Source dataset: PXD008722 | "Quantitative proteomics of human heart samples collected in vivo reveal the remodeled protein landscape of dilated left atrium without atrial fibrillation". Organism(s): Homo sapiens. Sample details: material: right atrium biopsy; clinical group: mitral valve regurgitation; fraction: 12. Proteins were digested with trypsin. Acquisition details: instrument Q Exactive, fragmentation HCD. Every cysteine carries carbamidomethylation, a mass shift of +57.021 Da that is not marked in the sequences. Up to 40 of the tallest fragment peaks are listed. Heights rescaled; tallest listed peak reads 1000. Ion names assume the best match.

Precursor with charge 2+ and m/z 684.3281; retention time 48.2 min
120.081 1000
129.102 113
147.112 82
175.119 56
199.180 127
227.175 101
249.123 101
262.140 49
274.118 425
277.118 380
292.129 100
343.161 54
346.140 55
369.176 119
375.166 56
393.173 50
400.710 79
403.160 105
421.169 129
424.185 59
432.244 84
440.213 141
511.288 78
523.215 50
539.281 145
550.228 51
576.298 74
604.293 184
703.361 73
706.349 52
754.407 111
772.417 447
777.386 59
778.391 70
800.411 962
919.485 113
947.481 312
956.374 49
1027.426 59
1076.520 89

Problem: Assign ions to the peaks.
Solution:
y1+ +K	147.112
y2+ +S(+27.99)	262.140
y4+ +AV	432.244
y6+ +GD	604.293
y7+ +V	703.361
y8+ +P	800.411
y8++	400.710
y9+ +F	947.481
y10+ +E	1076.520
b3+ +GSF	292.129
b4+ +E	421.169
y1-H2O+	129.102
b3-H2O+	274.118
b4-H2O+	403.160
b5-H2O+	550.228
a4+	393.173
internal FE-CO	249.123
internal FE	277.118
internal VGDA	343.161
internal PVGD	369.176
internal FEF	424.185
internal PVGDA	440.213
internal PVGDAV	539.281
F immonium	120.081

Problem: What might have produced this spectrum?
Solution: GSFEFPVGDAVS(+27.99)K
Certainty: 90%
Other contenders: none in contention

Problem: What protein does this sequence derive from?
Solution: Complement C4-A (C4A, P0C0L4), residues 917 to 929 (not unique: other genes encoding it, 1).

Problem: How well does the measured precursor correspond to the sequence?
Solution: By calculation the m/z is 684.3275, which means an error of +0.8 ppm.

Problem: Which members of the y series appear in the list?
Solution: y1, y2, y4, y6, y7, y8, y9 and y10.